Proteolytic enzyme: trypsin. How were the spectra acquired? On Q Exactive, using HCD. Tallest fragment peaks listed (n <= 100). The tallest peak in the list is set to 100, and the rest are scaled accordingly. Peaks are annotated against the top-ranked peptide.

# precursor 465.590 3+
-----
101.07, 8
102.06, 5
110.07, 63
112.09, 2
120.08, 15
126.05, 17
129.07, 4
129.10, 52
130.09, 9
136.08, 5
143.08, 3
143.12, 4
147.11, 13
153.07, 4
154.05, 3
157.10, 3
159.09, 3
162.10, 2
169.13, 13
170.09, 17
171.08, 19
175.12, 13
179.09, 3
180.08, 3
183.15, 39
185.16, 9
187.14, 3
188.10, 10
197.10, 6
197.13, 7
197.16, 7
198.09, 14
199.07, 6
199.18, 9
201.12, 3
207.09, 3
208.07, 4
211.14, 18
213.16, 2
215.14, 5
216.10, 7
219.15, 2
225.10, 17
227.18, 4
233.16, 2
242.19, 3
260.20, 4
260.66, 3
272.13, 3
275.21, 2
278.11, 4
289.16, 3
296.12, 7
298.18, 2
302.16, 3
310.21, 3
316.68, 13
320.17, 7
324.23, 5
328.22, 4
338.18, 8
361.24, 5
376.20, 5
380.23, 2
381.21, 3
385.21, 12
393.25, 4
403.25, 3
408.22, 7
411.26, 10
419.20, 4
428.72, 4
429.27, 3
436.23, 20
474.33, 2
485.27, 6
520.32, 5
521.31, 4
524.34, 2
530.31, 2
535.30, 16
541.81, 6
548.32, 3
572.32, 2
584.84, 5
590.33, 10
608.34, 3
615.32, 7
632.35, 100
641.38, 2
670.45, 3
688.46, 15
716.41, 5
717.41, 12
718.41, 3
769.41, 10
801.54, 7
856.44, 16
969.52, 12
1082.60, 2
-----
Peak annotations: {"175.12": "y1", "289.16": "y2", "436.23": "y3", "535.30": "y4", "632.35": "y5", "316.68": "y5++", "769.41": "y6", "385.21": "y6++", "856.44": "y7", "428.72": "y7++", "969.52": "y8", "485.27": "y8++", "1082.60": "y9", "541.81": "y9++", "590.33": "y10++", "216.10": "b2", "272.13": "y2-NH3", "419.20": "y3-NH3", "615.32": "y5-NH3", "198.09": "b2-H2O", "199.07": "b2-NH3", "296.12": "b3-NH3", "408.22": "b4-H2O", "521.31": "b5-H2O", "608.34": "b6-H2O", "101.07": "a1", "188.10": "a2", "169.13": "int. PV-CO", "183.15": "int. PI-CO", "197.10": "int. SH-CO", "197.13": "int. PV", "199.18": "int. IL-CO", "201.12": "int. LS", "207.09": "int. SH-H2O", "211.14": "int. PI", "225.10": "int. SH", "227.18": "int. IL", "298.18": "int. SPI", "320.17": "int. LSH-H2O", "324.23": "int. PIL", "338.18": "int. LSH", "411.26": "int. SPIL", "548.32": "int. PILSH", "110.07": "H immonium", "112.09": "R-NH3 immonium", "120.08": "F immonium"}
ID: QSPILSHPVFNR
Confidence: very high
PTMs: none
Formula: C63H99N19O17
Calculated monoisotopic mass: 1393.7466 Da
Share of listed intensity explained: 64%
Backbone bonds with an ion: 10 of 11
Order not fixed by the main ion series: Q1-S2